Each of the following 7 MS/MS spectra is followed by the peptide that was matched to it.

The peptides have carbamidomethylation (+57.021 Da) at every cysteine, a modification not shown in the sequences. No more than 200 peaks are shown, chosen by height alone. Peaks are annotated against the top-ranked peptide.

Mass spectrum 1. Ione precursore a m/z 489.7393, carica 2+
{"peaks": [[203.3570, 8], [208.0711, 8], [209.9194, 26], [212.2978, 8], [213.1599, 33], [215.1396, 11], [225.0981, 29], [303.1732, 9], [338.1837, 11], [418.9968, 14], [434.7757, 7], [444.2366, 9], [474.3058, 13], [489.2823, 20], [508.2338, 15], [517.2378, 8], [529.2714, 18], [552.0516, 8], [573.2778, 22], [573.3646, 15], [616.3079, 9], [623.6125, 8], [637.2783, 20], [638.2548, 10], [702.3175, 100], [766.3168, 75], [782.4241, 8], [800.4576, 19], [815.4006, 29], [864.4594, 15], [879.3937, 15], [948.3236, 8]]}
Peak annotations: 508.2338 is y3; 637.2783 is y4; 766.3168 is y5; 879.3937 is y6; 213.1599 is b2; 444.2366 is y3-64; 573.2778 is y4-64; 702.3175 is y5-64; 815.4006 is y6-64
Putative IDs:
  VLEEM[+15.9949]WR (secure)
Formula: C43H67N11O13S | Matched intensity: 52%

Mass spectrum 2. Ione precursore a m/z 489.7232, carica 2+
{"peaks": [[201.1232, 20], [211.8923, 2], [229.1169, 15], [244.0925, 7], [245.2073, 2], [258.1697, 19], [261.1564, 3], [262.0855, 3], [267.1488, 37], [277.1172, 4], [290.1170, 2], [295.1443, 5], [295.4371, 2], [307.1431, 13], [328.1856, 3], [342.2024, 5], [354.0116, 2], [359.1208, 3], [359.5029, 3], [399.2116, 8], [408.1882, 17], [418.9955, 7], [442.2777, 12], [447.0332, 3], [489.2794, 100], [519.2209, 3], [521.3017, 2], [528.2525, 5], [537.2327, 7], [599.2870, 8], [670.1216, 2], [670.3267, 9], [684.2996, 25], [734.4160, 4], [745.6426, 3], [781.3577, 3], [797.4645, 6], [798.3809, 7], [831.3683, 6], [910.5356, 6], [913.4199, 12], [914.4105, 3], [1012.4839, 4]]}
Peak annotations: 307.1431 is y2; 408.1882 is y3; 537.2327 is y4; 684.2996 is y5; 831.3683 is y6; 295.1443 is b2; 290.1170 is y2-17; 519.2209 is y4-18; 267.1488 is a2
Putative IDs:
  FFFETCK (secure)
Formula: C47H63N9O12S | Matched intensity: 28%

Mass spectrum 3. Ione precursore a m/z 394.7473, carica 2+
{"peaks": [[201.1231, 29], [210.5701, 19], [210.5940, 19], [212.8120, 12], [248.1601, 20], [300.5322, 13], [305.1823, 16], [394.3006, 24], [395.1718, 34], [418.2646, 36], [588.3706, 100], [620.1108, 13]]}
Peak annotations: 248.1601 is y2; 305.1823 is y3; 418.2646 is y4; 588.3706 is y6; 201.1231 is b2
Putative IDs:
  SLGILGTK (secure)
Formula: C35H65N9O11 | Matched intensity: 60%

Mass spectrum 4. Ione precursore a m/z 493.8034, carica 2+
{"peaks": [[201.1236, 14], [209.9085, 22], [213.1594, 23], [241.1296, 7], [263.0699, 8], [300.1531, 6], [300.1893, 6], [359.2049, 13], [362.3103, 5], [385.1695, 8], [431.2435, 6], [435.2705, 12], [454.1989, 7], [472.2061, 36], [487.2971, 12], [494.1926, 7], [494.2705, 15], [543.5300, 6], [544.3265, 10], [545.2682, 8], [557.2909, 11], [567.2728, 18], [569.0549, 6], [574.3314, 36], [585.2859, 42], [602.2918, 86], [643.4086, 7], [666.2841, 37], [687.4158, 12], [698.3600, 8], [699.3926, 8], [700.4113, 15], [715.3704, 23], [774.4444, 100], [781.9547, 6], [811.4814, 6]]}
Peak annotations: 487.2971 is y5; 574.3314 is y6; 687.4158 is y7; 774.4444 is y8; 213.1594 is b2; 300.1893 is b3
Putative IDs:
  LVSLSGGVVR (probable)
Formula: C43H79N13O13 | Matched intensity: 29%

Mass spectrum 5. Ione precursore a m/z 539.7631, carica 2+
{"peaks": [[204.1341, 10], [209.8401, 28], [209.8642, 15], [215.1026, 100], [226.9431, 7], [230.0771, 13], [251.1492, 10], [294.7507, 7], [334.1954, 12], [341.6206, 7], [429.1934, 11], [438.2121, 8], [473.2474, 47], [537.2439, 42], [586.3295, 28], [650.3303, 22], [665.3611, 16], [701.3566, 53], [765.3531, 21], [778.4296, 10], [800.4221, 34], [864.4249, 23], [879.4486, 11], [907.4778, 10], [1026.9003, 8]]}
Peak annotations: 537.2439 is y5; 650.3303 is y6; 765.3531 is y7; 864.4249 is y8; 215.1026 is b2; 429.1934 is b4; 586.3295 is y6-64; 701.3566 is y7-64; 800.4221 is y8-64; 473.2474 is y9-18^2+
Putative IDs:
  DVVDLGGTM[+15.9949]R (probable)
Formula: C43H75N13O17S | Matched intensity: 69%

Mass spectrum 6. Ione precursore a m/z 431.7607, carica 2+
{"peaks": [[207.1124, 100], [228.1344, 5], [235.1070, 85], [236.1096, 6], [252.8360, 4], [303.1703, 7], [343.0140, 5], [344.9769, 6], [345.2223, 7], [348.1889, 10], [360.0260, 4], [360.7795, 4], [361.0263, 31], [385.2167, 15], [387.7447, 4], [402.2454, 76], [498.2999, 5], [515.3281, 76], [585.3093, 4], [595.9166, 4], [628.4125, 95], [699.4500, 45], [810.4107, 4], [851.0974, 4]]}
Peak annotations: 345.2223 is y3; 402.2454 is y4; 515.3281 is y5; 628.4125 is y6; 699.4500 is y7; 235.1070 is b2; 348.1889 is b3; 385.2167 is y4-17; 498.2999 is y5-17; 207.1124 is a2; 228.1344 is internal-LGG; 236.1096 is b2 isotope
Putative IDs:
  YALLGGLR (secure)
Formula: C40H67N11O10 | Matched intensity: 87%

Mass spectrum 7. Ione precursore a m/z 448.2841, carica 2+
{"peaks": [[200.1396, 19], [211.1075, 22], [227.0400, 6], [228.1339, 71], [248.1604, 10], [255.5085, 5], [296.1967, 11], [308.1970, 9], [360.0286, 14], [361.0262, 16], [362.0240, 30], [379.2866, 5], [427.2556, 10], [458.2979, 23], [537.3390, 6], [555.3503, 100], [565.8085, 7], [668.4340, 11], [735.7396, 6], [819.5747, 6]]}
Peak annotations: 248.1604 is y2; 458.2979 is y4; 555.3503 is y5; 668.4340 is y6; 228.1339 is b2; 537.3390 is y5-18; 211.1075 is b2-17; 200.1396 is a2; 308.1970 is internal-IPP
Putative IDs:
  LNIPPLTK (secure)
Formula: C42H74N10O11 | Matched intensity: 70%

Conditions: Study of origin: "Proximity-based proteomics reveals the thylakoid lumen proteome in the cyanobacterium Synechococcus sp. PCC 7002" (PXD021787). Species listed for the study: Synechococcus sp. and Picosynechococcus sp. PCC 7002. Recorded for this sample: strain: PCC 7002; material: cells; medium: A+ medium, 37 °C, continuous light; treatment: biotin-phenol 2.5 mM 30 min then H2O2 10 mM 1 min (APEX2 labelling); extract: streptavidin enrichment of biotinylated proteins, on-bead trypsin digest. enzyme=trypsin. Instrument: Q Exactive HF-X. Fragments with a clear isotope pattern were recalculated as singly charged ions.